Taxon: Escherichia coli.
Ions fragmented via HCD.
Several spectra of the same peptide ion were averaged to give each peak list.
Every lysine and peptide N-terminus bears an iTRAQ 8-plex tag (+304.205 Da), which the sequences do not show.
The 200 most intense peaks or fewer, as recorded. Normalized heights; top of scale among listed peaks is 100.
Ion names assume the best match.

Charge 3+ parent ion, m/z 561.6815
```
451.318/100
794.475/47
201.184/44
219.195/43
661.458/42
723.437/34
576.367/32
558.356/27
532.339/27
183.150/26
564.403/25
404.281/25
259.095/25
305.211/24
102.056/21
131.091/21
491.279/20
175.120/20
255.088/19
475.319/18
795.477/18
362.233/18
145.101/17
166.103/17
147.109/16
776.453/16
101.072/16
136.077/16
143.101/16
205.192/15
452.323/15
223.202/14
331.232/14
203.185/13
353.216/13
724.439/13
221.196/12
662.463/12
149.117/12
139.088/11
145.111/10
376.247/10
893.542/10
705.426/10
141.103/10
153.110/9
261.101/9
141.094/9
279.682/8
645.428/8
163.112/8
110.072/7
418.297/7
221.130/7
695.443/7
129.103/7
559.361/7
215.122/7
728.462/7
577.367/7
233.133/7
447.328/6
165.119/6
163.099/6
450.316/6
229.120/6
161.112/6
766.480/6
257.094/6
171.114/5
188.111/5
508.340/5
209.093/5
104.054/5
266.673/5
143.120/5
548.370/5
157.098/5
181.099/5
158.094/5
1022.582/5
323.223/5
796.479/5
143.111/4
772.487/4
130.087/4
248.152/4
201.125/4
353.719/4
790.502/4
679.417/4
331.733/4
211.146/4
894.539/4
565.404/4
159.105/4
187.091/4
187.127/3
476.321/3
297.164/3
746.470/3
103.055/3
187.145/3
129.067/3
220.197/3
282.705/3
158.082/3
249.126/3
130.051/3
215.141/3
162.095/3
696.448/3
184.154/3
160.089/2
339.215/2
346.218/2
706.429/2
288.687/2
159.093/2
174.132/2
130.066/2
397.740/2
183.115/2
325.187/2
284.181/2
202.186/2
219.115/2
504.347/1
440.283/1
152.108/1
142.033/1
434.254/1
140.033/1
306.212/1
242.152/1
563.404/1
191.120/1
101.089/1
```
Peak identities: y1+ +K = 451.32, y2+ +I = 564.40, y2++ = 282.71, y3+ +P = 661.46, y3++ = 331.23, y4+ +E = 790.50, b1+ +G = 362.23, b2+ +L = 475.32, b3+ +T = 576.37, b4+ +F = 723.44, b5+ +A = 794.48, b6+ +V = 893.54, b7+ +E = 1022.58, y4-H2O+ = 772.49, b3-H2O+ = 558.36, b4-H2O+ = 705.43, a2+ = 447.33, a3+ = 548.37, a4+ = 695.44, a5+ = 766.48, imm. E = 102.06, whole tag = 305.21, whole tag isotope = 306.21, y3++ isotope = 331.73, y1+ isotope = 452.32, b2+ isotope = 476.32, b3-H2O+ isotope = 559.36, y2+ isotope = 565.40, b3+ isotope = 577.37, y3+ isotope = 662.46, a4+ isotope = 696.45, b4-H2O+ isotope = 706.43, b4+ isotope = 724.44, b5+ isotope = 795.48, b5+ 2nd isotope = 796.48, b6+ isotope = 894.54
Assignment: GLTFAVEPIK
Est. probability: 99%
Close rivals: nothing close
Elemental formula: C65[13C]14H131N17[15N]2O20
Calculated mass: 1682.0228 Da
Share of listed intensity explained: 41%
Bonds covered: 9 of 9
Source protein: Uncharacterized protein YiiQ (yiiQ, P32160)
Taxon: Escherichia coli
Stretches of unproven order: none